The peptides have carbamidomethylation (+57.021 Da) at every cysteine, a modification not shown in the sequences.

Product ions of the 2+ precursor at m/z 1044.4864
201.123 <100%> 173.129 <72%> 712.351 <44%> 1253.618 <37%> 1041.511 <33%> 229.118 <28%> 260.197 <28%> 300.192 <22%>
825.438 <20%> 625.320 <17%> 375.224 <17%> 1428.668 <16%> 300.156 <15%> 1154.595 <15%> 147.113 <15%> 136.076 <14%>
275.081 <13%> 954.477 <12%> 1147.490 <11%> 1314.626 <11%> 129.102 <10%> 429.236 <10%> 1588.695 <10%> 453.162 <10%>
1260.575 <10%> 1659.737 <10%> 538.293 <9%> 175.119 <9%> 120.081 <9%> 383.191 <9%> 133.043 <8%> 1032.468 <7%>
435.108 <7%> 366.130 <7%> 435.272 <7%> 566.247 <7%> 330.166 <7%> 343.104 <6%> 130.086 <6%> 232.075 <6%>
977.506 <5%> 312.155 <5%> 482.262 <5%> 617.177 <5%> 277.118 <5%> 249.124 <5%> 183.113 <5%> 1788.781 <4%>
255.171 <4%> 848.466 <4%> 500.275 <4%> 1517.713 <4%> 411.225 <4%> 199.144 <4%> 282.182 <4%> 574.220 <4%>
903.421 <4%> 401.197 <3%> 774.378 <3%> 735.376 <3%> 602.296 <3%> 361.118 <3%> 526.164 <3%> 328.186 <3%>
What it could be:
* TVVEACNCLSEISSYDLK: very strong
Elemental formula: C87H142N22O33S2
Calculated mass: 2086.9551 Da
Precursor mass error: +1.5 ppm
Matched intensity: 78%
Cleavages seen: 16 of 17
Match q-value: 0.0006
Precursor neutral mass: 2086.958 Da
Fragment ions: 201.123 (b2), 173.129 (a2), 712.351 (y6), 1041.511 (y9), 229.118 (int. VE), 260.197 (y2), 300.192 (b3), 825.438 (y7), 625.320 (y5), 375.224 (y3), 1428.668 (y12), 300.156 (int. VEA), 1154.595 (y10), 147.113 (y1), 136.076 (imm Y), 275.081 (int. CN), 954.477 (y8), 1314.626 (y11), 129.102 (y1-H2O), 429.236 (b4), 1588.695 (y13), 453.162 (int. SSYD), 1659.737 (y14), 538.293 (y4), 133.043 (imm C(cam)), 366.130 (int. SYD), 330.166 (int. LSE), 130.086 (y1-NH3), 232.075 (int. AC), 312.155 (int. LSE-H2O), 482.262 (b5-H2O), 183.113 (b2-H2O), 1788.781 (y15), 500.275 (b5), 411.225 (b4-H2O), 199.144 (int. VV), 282.182 (b3-H2O), 361.118 (int. EAC), 328.186 (int. VVE)

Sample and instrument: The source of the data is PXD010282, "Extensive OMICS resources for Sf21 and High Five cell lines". Organisms in this study: Spodoptera frugiperda and Trichoplusia ni. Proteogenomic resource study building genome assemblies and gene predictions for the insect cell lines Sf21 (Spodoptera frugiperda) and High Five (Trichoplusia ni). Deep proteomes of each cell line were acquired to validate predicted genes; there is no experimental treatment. Experimental condition: strain: Sf21; material: cells; extract: tryptic peptides, high pH reversed-phase prefractionated; method: MaxQuant Andromeda peak list, HCD FTMS. Digestion protease: trypsin. Fragments with a clear isotope pattern were recalculated as singly charged ions.